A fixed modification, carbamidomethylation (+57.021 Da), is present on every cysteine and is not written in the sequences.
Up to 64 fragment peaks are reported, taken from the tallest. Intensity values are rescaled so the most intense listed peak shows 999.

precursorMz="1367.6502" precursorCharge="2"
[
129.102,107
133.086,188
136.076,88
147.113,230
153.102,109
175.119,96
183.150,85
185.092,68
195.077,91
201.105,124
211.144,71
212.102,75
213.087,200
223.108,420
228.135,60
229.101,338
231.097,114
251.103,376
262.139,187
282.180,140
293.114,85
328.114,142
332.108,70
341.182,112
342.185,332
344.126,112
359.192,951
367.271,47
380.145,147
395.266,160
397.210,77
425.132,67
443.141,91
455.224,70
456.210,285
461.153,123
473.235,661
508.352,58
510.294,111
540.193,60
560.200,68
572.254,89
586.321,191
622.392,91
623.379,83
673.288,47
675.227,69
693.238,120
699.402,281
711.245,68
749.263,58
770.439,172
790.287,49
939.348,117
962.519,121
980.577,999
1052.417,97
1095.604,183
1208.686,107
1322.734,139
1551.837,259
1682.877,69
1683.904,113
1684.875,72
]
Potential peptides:
1) SYETDDPMLMTQNLDPLALLNPDK | confident, 99%
Modifications: none
Elemental formula: C118H188N28O42S2
Mass error: -0.7 ppm
Intensity explained: 85%
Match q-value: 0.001
Neutral mass: 2733.286 Da
Peak annotations:
ion	m/z
y1	147.113
y2	262.139
y3	359.192
y4	473.235
y5	586.321
y6	699.402
y7	770.439
y9	980.577
y10	1095.604
y11	1208.686
y12	1322.734
y14	1551.837
y15	1682.877
b2	251.103
b3	380.145
b6	711.245
b8	939.348
b9	1052.417
y1-H2O	129.102
y3-H2O	341.182
y4-H2O	455.224
y4-NH3	456.210
b6-H2O	693.238
b7-H2O	790.287
a2	223.108
internal PL-CO	183.150
internal DP-CO	185.092
internal PM-CO	201.105
internal PL	211.144
internal NP	212.102
internal DP	213.087
internal NL	228.135
internal PM	229.101
internal ET	231.097
internal PLA	282.180
internal YE	293.114
internal DDP	328.114
internal TDD	332.108
internal PML	342.185
internal DPM	344.126
internal PLAL	395.266
internal DPLA	397.210
internal ETDD	461.153
internal PLALL	508.352
internal PLALLN	622.392
imm(Y)	136.076

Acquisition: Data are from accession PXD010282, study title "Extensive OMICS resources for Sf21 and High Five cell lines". Species listed for the study: Spodoptera frugiperda and Trichoplusia ni. Conditions of this sample: strain: Sf21; material: cells; extract: tryptic peptides, high pH reversed-phase prefractionated; method: MaxQuant Andromeda peak list, HCD FTMS. Enzyme used for proteolysis: trypsin. The peak lists were processed by MaxQuant, which moves fragments of known charge to their 1+ m/z.